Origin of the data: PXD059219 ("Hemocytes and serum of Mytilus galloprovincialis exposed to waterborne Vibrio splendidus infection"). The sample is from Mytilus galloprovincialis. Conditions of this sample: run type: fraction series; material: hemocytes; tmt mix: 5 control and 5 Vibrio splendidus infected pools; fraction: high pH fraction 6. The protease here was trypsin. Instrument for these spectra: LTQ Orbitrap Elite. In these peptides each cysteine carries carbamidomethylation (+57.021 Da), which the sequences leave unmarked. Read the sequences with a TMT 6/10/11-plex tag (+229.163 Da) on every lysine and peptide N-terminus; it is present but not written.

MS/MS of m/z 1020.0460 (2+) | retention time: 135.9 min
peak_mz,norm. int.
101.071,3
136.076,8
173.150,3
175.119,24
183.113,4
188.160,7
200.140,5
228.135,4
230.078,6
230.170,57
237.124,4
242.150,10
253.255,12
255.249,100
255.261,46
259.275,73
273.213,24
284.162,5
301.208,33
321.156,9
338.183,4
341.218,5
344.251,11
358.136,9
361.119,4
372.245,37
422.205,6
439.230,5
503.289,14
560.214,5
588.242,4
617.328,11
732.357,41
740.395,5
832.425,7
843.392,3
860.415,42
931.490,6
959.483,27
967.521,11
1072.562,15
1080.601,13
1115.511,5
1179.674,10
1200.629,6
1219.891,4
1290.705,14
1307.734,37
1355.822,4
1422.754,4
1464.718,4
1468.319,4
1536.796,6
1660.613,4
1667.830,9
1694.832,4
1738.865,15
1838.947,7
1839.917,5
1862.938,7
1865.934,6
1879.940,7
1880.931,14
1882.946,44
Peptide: AAMNDQVLQVTSLTYR
Match confidence: confident, 99%
PTMs: only the fixed ones
Error: +2.7 ppm
Share of listed intensity explained: 59%
Protein: Cystatin domain-containing protein (MGAL_10B032146, A0A8B6CUI6)
Residues: 36-51
Neutral mass: 2038.077 Da
Order not shown by the fragments: T11-L13
Peak identities: cleaved tag (230.17), b6 (860.42), b5 (732.36), b2 (372.25), y11 (1307.73), b1 (301.21), b7 (959.48), y1 (175.12), a1 (273.21), y15 (1738.87), b8 (1072.56), b3 (503.29), y11-NH3 (1290.71), y9 (1080.60), y8 (967.52), b4 (617.33), a2 (344.25), int(LQ) (242.15), y10 (1179.67), y14 (1667.83), y2-NH3 (321.16), int(NDQ) (358.14), Imm-Y (136.08), b9 (1200.63), a7 (931.49), int(ND) (230.08), y13 (1536.80), y3-NH3 (422.21), int(QV-CO) (200.14), int(QVL) (341.22), y6 (740.40), y3 (439.23), y12 (1422.75), int(QV) (228.14), y2 (338.18), int(MND) (361.12), Imm-Q (101.07), b6-NH3 (843.39)